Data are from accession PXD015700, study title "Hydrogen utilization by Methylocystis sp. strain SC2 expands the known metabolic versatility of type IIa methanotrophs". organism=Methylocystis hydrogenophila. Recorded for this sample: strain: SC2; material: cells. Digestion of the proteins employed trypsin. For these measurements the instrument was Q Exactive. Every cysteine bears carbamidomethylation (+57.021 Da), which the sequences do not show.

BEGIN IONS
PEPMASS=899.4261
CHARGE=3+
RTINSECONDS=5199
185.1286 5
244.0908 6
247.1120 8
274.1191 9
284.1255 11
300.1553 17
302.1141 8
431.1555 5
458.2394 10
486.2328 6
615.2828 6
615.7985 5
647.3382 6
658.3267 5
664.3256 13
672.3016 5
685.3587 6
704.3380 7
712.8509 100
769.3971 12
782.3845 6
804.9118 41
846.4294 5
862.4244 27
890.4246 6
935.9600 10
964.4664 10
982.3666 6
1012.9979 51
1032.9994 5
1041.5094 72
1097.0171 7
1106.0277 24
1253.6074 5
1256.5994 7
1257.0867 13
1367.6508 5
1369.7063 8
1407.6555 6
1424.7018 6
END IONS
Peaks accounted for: b2 at 185.13; internal-DW-CO at 274.12; internal-EGP at 284.13; b3 at 300.16; internal-DW at 302.11; internal-DWE at 431.16; a4 at 458.24; b4 at 486.23; b5 at 615.28; y10++ at 615.80; y11++ at 664.33; b6 at 672.30; y12-NH3++ at 704.34; y12++ at 712.85; y13++ at 769.40; y14++ at 804.91; y15++ at 862.42; y16++ at 935.96; y17++ at 964.47; y18++ at 1013.00; y19-NH3++ at 1033.00; y19++ at 1041.51; y20-H2O++ at 1097.02; y20++ at 1106.03; y12 at 1424.70
Best match: AIDWEGPGFDALPPPMETSPQERR
How sure: confident
Modified residues: none
Formula: C119H178N32O38S
Calculated mass: 2695.2701 Da
Precursor error: -5.0 ppm
Explained intensity: 83%
Bond coverage: 13 of 23
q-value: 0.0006
Order not fixed by the main ion series: A1-I2, P15-R24